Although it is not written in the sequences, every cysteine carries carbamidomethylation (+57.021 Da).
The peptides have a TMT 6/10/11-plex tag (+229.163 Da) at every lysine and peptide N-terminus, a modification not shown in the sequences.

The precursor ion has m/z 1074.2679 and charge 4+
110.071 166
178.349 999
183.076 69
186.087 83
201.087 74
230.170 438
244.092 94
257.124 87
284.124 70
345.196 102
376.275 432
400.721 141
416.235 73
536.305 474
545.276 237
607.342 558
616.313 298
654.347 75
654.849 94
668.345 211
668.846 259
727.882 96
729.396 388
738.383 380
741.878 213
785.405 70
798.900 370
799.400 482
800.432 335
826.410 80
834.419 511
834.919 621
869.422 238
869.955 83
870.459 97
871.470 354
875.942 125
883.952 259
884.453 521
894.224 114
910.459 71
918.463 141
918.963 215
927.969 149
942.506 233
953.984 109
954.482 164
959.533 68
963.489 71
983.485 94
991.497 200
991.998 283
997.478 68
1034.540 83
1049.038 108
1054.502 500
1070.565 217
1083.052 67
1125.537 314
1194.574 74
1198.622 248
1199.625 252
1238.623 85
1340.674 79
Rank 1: DAEALAAAQQHFNAVSAGLSSNEDGAEATLAGQMMACK
Estimated confidence: high
Modifications: only the fixed ones
Calculated mass: 4293.0506 Da
From protein: Structural maintenance of chromosomes protein 2 (SMC2, O95347)
Position in protein: 369-406
Species: Homo sapiens
Measured neutral mass: 4293.042 Da
Peak annotations:
110.071 166 imm(H)
178.349 999 none
183.076 69 AE-H2O internal
186.087 83 NA internal
201.087 74 AE internal
230.170 438 intact tag
244.092 94 NE internal
257.124 87 QQ internal
284.124 70 none
345.196 102 b(1)+
376.275 432 y(1)+
400.721 141 none
416.235 73 b(2)+
536.305 474 y(2)+
545.276 237 b(3)+
607.342 558 y(3)+
616.313 298 b(4)+
654.347 75 none
654.849 94 none
668.345 211 b(11)++
668.846 259 b(11)++ isotope
727.882 96 none
729.396 388 b(5)+
738.383 380 y(4)+
741.878 213 b(12)++
785.405 70 none
798.900 370 b(13)++
799.400 482 b(13)++ isotope
800.432 335 b(6)+
826.410 80 none
834.419 511 b(14)++
834.919 621 b(14)++ isotope
869.422 238 y(5)+
869.955 83 none
870.459 97 none
871.470 354 b(7)+
875.942 125 none
883.952 259 b(15)++
884.453 521 b(15)++ isotope
894.224 114 none
910.459 71 none
918.463 141 b(16)-H2O++
918.963 215 b(16)-NH3++
927.969 149 none
942.506 233 b(8)+
953.984 109 b(17)-H2O++
954.482 164 b(17)-NH3++
959.533 68 none
963.489 71 none
983.485 94 none
991.497 200 b(18)++
991.998 283 b(18)++ isotope
997.478 68 y(6)+
1034.540 83 none
1049.038 108 none
1054.502 500 y(7)+
1070.565 217 b(9)+
1083.052 67 b(20)-NH3++
1125.537 314 y(8)+
1194.574 74 none
1198.622 248 b(10)+
1199.625 252 b(10)+ isotope
1238.623 85 y(9)+
1340.674 79 none

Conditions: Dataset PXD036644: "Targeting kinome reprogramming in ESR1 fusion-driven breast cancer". The study's record names Homo sapiens and Mus musculus. Conditions of this sample: material: patient-derived xenograft tumor; clinical group: ER-positive breast cancer; fraction: 05. The digesting enzyme was trypsin. Tandem mass spectra were obtained on LTQ Orbitrap by means of HCD fragmentation.